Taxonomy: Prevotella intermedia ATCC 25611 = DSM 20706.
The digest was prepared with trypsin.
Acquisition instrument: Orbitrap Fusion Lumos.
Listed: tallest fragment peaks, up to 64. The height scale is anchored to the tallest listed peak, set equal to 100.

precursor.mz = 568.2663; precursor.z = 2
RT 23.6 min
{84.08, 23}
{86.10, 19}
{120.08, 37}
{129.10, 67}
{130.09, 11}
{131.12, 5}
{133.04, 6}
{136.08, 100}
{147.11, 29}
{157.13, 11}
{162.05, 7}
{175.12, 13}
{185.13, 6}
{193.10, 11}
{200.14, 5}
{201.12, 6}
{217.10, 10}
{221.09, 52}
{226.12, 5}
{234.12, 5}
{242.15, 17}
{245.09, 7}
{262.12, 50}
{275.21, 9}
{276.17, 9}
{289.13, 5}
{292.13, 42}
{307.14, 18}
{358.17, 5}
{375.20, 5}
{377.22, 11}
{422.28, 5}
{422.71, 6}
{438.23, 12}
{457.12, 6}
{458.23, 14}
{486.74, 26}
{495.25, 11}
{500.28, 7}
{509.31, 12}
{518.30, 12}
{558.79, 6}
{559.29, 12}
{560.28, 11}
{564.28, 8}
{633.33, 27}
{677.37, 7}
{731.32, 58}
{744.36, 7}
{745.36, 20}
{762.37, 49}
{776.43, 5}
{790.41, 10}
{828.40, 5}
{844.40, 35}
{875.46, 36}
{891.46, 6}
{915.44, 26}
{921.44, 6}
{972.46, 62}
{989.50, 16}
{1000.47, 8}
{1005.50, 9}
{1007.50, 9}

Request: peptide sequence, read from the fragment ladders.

The precursor is at m/z 568.2663, its charge is 2+, and its neutral mass is 1134.518 Da.

Series: y; read from: C-terminus; start: water plus a proton (19.018):
y1 147.11: +128.09 = K
y2 275.21: +128.10 = K
y3 422.28: +147.07 = F
y4 509.31: +87.03 = S
y5 731.32: +222.01 = C(+119.00)
y6 844.40: +113.08 = L/I
y7 915.44: +71.04 = A
y8 972.46: +57.02 = G
Spacing between the final y ion and MH+: 163.07 = Y

b series, N-terminal end first, starting from the mass of a proton (1.007):
b2 221.09: +220.08 = a gap, perhaps G + Y
b3 292.13: +71.04 = A

The matching peptide is YGAIC(cys)SFKK; 1134.520 Da is its calculated mass. The masses do not tell L from I, so that choice is not read from the ladders.

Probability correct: 0.90
Fragment matches: {"immonium K-NH3": 84.08, "immonium L/I": 86.10, "immonium F": 120.08, "y1-H2O": 129.10, "y1-NH3": 130.09, "immonium Y": 136.08, "y1": 147.11, "int AI-CO": 157.13, "int AI": 185.13, "a2": 193.10, "b2": 221.09, "int GAI": 242.15, "y2": 275.21, "int FK": 276.17, "b3": 292.13, "y3": 422.28, "y6^2+": 422.71, "int C(cys)SF": 457.12, "y7^2+": 458.23, "y8^2+": 486.74, "y4": 509.31, "y5": 731.32, "y6": 844.40, "y7": 915.44, "y8": 972.46}